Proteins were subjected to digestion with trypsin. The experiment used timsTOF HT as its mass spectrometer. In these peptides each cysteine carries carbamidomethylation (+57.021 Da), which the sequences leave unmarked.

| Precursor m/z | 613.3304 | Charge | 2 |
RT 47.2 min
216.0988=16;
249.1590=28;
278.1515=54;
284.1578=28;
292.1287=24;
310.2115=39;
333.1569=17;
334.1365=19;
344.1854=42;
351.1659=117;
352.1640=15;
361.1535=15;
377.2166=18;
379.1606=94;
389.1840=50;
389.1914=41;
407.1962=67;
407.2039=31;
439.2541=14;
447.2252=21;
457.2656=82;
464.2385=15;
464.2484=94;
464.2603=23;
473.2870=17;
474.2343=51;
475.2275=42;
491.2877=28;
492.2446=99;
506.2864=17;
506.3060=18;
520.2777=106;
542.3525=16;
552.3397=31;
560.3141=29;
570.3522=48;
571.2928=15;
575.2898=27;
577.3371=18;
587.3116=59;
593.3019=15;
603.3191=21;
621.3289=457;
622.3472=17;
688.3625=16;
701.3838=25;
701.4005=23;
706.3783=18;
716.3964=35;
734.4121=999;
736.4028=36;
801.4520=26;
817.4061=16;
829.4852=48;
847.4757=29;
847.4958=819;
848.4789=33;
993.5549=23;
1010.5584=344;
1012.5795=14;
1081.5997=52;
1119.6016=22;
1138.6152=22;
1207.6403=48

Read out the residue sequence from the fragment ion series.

With a charge of 2+, the precursor at m/z 613.3304 amounts to 1224.646 Da as a neutral molecule.

The y series goes from the C-terminus, and its starting value is water plus a proton (19.018):
y2 278.1515: +259.1337 = maybe K + M; order not shown
y3 407.1962: +129.0447 = E
y4 520.2777: +113.0815 = L/I
y5 621.3289: +101.0512 = T
y6 734.4121: +113.0832 = L/I
y7 847.4958: +113.0837 = L/I
y8 1010.5584: +163.0626 = Y
y9 1081.5997: +71.0413 = A
y10 1138.6152: +57.0155 = G
Going from the last y ion to the whole peptide (MH+): 87.04 = S

b ions in order from the N-terminus, measured from a proton (1.007):
b? 216.0988: +215.0915 = maybe N + T, or Q + S; order not shown
b? 379.1606: +163.0618 = Y
b? 492.2446: +113.0840 = L/I
b? 706.3783: +214.1337 = maybe L/I + T; order not shown

Sequence with mass gaps: SGAYLLTLE<259.1337>. Read L as L or I.

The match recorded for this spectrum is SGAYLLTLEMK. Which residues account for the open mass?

The gap of 259.1337 is MK, calculated 259.135.
The whole peptide comes to 1224.642 Da, against 1224.646 measured.

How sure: 99%
Fragment matches: b3 at 216.10 | y2 at 278.15 | int(GAY) at 292.13 | a4 at 351.17 | b4-H2O at 361.15 | b4 at 379.16 | y3-H2O at 389.18 | y3 at 407.20 | int(LTLE) at 457.27 | a5 at 464.25 | b5-H2O at 474.23 | int(YLLT) at 491.29 | b5 at 492.24 | y4 at 520.28 | b6-H2O at 587.31 | y5-H2O at 603.32 | y5 at 621.33 | b7-H2O at 688.36 | b7 at 706.38 | y6-H2O at 716.40 | y6 at 734.41 | b8-H2O at 801.45 | y7-H2O at 829.49 | y7 at 847.50 | y8 at 1010.56 | y9 at 1081.60 | y10 at 1138.62